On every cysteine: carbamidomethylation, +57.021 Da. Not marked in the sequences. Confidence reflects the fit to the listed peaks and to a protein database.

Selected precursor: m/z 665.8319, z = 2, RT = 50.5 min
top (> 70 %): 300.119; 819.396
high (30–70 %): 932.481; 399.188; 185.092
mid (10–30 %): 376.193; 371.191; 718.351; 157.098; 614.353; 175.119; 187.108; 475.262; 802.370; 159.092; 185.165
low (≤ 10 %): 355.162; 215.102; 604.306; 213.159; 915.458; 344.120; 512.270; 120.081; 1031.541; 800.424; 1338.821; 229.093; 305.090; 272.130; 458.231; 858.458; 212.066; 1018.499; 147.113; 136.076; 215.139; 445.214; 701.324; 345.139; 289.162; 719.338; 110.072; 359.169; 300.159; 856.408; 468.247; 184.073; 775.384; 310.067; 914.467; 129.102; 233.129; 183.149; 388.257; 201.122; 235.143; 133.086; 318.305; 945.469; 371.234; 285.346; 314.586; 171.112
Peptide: (+27.99)-GVDVITNEVSNR
Estimated confidence: strong, 90%
PTMs: formylation on the N-terminus
Explained intensity: 80%
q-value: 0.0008
Organism: Sordaria macrospora
Residues whose order the peaks leave open: G1-V2
Explained peaks: 157.098 a2, 175.119 y1, 185.092 b2, 185.165 internal-VI-28, 187.108 internal-VS, 213.159 internal-VI, 215.102 internal-VD, 215.139 internal-IT, 289.162 y2, 300.119 b3, 345.139 internal-TNE, 359.169 y3-17, 371.191 a4, 376.193 y3, 399.188 b4, 458.231 y4-17, 475.262 y4, 512.270 b5, 604.306 y5, 701.324 y6-17, 718.351 y6, 802.370 y7-17, 819.396 y7, 856.408 b8, 914.467 y8-18, 915.458 y8-17, 932.481 y8, 1031.541 y9

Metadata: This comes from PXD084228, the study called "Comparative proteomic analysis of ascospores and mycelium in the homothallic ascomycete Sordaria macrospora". Species: Sordaria macrospora. Experimental condition: genotype: wild type; medium: SWG medium. Protease: trypsin. MS/MS on Q Exactive HF, fragmentation by HCD.